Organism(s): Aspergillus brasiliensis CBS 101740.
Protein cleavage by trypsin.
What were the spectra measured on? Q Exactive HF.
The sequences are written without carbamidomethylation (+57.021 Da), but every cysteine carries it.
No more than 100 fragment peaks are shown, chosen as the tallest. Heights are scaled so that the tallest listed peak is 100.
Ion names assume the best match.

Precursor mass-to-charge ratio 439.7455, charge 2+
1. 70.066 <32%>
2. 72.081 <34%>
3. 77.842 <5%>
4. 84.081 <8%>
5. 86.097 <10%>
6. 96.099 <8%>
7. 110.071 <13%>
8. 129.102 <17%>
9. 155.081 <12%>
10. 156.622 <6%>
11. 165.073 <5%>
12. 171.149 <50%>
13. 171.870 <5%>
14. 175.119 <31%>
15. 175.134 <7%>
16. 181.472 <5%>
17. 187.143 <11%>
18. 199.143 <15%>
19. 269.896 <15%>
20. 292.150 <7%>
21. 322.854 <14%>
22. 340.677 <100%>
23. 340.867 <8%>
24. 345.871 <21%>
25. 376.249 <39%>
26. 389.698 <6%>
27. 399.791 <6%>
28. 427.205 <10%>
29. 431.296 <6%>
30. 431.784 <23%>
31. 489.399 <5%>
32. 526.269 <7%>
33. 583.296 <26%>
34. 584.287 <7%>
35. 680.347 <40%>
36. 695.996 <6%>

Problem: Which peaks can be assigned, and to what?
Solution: y1 at 175.119 | y3 at 427.205 | y4 at 526.269 | y5 at 583.296 | y5^2 at 292.150 | y6 at 680.347 | y6^2 at 340.677 | b2 at 199.143 | a2 at 171.149 | internal PG at 155.081 | immonium P at 70.066 | immonium V at 72.081 | immonium H at 110.071

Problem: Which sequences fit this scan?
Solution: VVPGVHDR [99%]

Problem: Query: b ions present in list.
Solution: b2.

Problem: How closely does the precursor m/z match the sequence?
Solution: Calculation gives m/z 439.7458, hence an error of -0.6 ppm.

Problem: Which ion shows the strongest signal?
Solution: The peak at m/z 340.677 is the ion y6^2, which here means the last 6 residues (PGVHDR), charge 2+.